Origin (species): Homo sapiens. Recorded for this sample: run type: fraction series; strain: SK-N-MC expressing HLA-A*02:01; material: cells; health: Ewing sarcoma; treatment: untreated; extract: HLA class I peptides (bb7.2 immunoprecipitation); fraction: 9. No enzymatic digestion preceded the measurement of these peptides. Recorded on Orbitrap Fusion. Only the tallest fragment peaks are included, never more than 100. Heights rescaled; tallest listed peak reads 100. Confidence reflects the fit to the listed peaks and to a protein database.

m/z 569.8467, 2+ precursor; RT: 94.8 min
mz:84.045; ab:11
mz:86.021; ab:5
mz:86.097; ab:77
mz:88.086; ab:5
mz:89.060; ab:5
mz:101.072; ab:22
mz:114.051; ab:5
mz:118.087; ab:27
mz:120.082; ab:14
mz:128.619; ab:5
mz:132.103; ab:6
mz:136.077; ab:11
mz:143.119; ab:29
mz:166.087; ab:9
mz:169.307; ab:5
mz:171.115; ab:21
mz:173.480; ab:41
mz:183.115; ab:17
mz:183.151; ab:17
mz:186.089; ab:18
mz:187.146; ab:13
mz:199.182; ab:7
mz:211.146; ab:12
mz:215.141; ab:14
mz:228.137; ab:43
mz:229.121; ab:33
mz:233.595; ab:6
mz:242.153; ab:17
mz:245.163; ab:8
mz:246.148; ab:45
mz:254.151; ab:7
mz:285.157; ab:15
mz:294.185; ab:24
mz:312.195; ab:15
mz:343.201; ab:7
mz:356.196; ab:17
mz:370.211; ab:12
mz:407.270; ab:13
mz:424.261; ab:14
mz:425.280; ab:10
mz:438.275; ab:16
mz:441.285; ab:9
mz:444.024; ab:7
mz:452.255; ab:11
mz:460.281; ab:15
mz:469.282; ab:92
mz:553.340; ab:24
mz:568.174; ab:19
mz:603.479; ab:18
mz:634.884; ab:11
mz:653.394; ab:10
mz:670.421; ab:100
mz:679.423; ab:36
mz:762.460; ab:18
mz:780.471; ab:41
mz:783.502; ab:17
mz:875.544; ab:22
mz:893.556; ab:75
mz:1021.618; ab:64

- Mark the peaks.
  y(1) +V (118.087), y(2) +Q (246.148), y(4) +TI (460.281), y(6) +PI (670.421), y(7) +L (783.502), b(2) +AV (171.115), b(3) +G (228.137), b(4) +Q (356.196), b(5) +L (469.282), b(7) +PI (679.423), b(8) +T (780.471), b(9) +I (893.556), b(10) +Q (1021.618), y(2)-NH3 (229.121), y(6)-NH3 (653.394), b(5)-NH3 (452.255), b(8)-H2O (762.460), b(9)-H2O (875.544), a(2) (143.119), a(5) (441.285), int. LP-CO (183.151), int. GQ (186.089), int. IT-CO (187.146), int. LP (211.146), int. IT (215.141), int. QL (242.153), int. VGQ (285.157), int. PIT-H2O (294.185), int. PIT (312.195), int. TIQ (343.201), int. LPIT (425.280), int. PITIQ (553.340), immonium Q-NH3 (84.045), immonium L/I (86.097), immonium Q (101.072)

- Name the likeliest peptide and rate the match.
  AVGQLPITIQV, very high, 99%

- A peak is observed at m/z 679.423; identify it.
  The peak at m/z 679.423 is assigned to b(7), which represents the first 7 residues (AVGQLPI), charge 1+.

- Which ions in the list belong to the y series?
  y1, y2, y4, y6 and y7.

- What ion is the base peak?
  m/z 670.421: y(6), the last 6 residues (PITIQV), charge 1+.